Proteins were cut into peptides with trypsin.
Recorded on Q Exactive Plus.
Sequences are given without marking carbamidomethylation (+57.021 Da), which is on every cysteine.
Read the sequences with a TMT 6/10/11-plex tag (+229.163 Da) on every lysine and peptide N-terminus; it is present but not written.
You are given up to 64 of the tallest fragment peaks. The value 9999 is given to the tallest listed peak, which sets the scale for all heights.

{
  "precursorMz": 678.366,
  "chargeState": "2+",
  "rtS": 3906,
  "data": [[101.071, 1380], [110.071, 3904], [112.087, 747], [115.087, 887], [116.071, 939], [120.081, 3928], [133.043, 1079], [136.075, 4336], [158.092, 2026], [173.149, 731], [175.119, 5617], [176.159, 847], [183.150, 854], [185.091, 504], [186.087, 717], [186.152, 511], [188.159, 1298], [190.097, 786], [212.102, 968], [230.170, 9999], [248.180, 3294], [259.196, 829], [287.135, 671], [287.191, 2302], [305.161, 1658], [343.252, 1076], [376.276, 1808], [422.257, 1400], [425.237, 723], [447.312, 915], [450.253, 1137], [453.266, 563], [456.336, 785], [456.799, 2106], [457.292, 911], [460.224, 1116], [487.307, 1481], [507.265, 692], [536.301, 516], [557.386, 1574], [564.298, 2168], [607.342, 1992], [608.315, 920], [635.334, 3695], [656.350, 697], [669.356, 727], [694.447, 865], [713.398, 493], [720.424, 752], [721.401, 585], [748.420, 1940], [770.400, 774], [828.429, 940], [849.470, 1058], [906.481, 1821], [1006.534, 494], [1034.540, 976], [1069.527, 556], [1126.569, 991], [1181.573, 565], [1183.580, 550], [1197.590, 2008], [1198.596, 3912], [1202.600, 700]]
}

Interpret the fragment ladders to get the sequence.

Precursor (2+) at m/z 678.366: neutral mass 1354.717 Da.

y ladder as read from the C-terminus, with water plus a proton (19.018) as the base:
y1 175.119: +156.101 = R
y(n) 507.265: +332.146 = a gap, not read here
y(n) 608.315: +101.050 = T
y(n) 721.401: +113.086 = L/I
y(n) 1069.527: +348.126 = a gap, not read here
The whole peptide (MH+) lies 286.20 above the last y ion, matching G with the terminal +229.16

From the N-terminus, the b series, with one proton (1.007) as its origin:
b1 287.191: +286.184 = G with the terminal +229.16
b2 450.253: +163.062 = Y
b3 564.298: +114.045 = N
b4 635.334: +71.036 = A
b5 748.420: +113.086 = L/I
b6 849.470: +101.050 = T
b7 906.481: +57.011 = G
b8 1034.540: +128.059 = Q
Subtract the last b ion from the whole peptide (MH+, less water): 303.17 = a gap, perhaps F + R

Across the two ladders, b 1034.540 to the complement of y 175.119: 147.07 = F

The spectrum matches GYNALTGQFR, whose calculated mass is 1354.720 Da. These steps cannot tell L from I.

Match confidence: secure
Assignments: 101.07 is imm. Q | 112.09 is imm. R-17 | 120.08 is imm. F | 136.08 is imm. Y | 158.09 is y1-17 | 175.12 is y1 | 230.17 is whole tag | 259.20 is a1 | 287.14 is TGQ internal | 287.19 is b1 | 305.16 is y2-17 | 422.26 is a2 | 450.25 is b2 | 507.27 is y4 | 536.30 is a3 | 564.30 is b3 | 607.34 is a4 | 608.32 is y5 | 635.33 is b4 | 669.36 is p-18^2+ | 720.42 is a5 | 721.40 is y6 | 748.42 is b5 | 849.47 is b6 | 906.48 is b7 | 1034.54 is b8 | 1069.53 is y9